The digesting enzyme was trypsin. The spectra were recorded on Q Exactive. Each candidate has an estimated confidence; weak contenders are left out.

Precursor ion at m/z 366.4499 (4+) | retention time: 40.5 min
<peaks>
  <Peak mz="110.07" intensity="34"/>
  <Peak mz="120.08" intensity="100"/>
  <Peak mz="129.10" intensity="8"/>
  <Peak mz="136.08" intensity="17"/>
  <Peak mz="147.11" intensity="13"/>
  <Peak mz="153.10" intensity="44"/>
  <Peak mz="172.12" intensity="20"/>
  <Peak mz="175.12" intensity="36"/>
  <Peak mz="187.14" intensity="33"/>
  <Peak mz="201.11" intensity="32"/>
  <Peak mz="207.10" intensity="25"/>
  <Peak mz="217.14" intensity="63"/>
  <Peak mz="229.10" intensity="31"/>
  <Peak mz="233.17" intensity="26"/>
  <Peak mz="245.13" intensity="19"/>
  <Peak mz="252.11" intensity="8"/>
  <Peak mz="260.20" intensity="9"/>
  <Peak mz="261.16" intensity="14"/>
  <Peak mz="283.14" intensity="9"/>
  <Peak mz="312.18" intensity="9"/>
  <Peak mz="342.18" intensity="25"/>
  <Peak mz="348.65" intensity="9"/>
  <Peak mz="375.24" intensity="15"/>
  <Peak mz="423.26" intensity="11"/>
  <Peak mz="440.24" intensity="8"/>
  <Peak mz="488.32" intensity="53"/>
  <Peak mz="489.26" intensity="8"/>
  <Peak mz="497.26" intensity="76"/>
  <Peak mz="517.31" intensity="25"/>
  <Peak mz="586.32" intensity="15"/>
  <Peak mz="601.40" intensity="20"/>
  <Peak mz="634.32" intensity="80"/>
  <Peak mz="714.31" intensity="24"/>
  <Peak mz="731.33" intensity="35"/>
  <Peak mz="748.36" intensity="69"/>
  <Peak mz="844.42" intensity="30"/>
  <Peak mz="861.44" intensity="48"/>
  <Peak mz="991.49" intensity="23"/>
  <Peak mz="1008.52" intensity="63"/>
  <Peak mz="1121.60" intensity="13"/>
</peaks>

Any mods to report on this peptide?
No, nothing to report.

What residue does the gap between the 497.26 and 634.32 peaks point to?
A gap of 137.06 fits histidine (H), residue mass 137.06.

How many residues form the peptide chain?
The peptide has 12 residues.

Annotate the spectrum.
175.12 y1 +R
312.18 y2 +H
440.24 y3 +Q
497.26 y4 +G
634.32 y5 +H
748.36 y6 +N
861.44 y7 +L
1008.52 y8 +F
1121.60 y9 +I
342.18 b3 +IPM
731.33 y6-NH3
844.42 y7-NH3
991.49 y8-NH3
201.11 internal PM-CO
217.14 internal MI-CO
229.10 internal PM
233.17 internal IF-CO
245.13 internal MI
252.11 internal NH
261.16 internal IF
489.26 internal PMIF
110.07 immonium H
120.08 immonium F

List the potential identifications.
IPMIFLNHGQHR, probability 0.99

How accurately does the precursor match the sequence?
+2.8 ppm, based on a calculated m/z of 366.4489.

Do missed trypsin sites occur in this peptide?
No missed sites.

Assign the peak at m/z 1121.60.
Ion y9 is the peak at m/z 1121.60: the last 9 residues (IFLNHGQHR), charge 1+.

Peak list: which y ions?
y1, y2, y3, y4, y5, y6, y7, y8 and y9.